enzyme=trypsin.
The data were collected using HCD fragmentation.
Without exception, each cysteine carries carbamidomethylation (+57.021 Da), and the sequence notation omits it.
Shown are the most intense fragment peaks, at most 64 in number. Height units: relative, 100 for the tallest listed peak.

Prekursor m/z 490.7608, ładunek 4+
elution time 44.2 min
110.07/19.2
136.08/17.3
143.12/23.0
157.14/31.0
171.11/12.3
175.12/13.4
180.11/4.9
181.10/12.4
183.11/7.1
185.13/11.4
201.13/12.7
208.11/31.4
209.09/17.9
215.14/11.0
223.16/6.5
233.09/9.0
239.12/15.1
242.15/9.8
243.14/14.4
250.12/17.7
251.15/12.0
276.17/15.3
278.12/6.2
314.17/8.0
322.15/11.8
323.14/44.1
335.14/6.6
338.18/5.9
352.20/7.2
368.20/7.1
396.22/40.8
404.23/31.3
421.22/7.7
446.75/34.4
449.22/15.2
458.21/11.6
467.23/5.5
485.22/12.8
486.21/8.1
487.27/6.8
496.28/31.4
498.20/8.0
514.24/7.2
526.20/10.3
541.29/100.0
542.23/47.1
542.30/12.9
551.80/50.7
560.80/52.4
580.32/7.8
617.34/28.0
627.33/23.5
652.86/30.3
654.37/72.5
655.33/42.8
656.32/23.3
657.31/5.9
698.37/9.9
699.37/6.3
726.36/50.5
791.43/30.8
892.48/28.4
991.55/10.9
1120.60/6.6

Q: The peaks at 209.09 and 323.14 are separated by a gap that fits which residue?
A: The difference is 114.05, which corresponds to asparagine (N), residue mass 114.04.

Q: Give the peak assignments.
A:
| m/z | ion |
|---|---|
| 541.29 | y(4) |
| 654.37 | y(5) |
| 560.80 | y(9)++ |
| 551.80 | y(9)-H2O++ |
| 323.14 | b(3) |
| 396.22 | y(6)++ |
| 446.75 | y(7)++ |
| 496.28 | y(8)++ |
| 404.23 | y(3) |
| 157.14 | int(LA-CO) |
| 791.43 | y(6) |
| 652.86 | y(11)++ |
| 892.48 | y(7) |
| 617.34 | y(10)++ |
| 143.12 | int(GL-CO) |
| 110.07 | immonium H |
| 209.09 | b(2) |
| 250.12 | int(NY-CO) |
| 136.08 | immonium Y |
| 276.17 | y(2) |
| 239.12 | int(TH) |
| 243.14 | int(IE) |
| 175.12 | y(1) |
| 201.13 | int(VT) |
| 181.10 | y(4)+++ |
| 171.11 | int(GL) |
| 251.15 | int(HL) |
| 458.21 | a(4) |
| 185.13 | int(LA) |
| 215.14 | int(IE-CO) |
| 991.55 | y(8) |
| 526.20 | b(5)-NH3 |
| 242.15 | int(GLA) |
| 486.21 | b(4) |
| 314.17 | int(AIE) |
| 352.20 | int(THL) |
| 183.11 | int(VT-H2O) |
| 487.27 | y(8)-H2O++ |
| 335.14 | int(NYG) |
| 1120.60 | y(9) |
| 223.16 | int(HL-CO) |
| 278.12 | int(NY) |
| 338.18 | int(VTH) |
| 467.23 | int(EVTH) |

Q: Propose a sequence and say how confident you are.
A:
#1 (-17.03)-QPNYGLAIEVTHLHQTR: 99%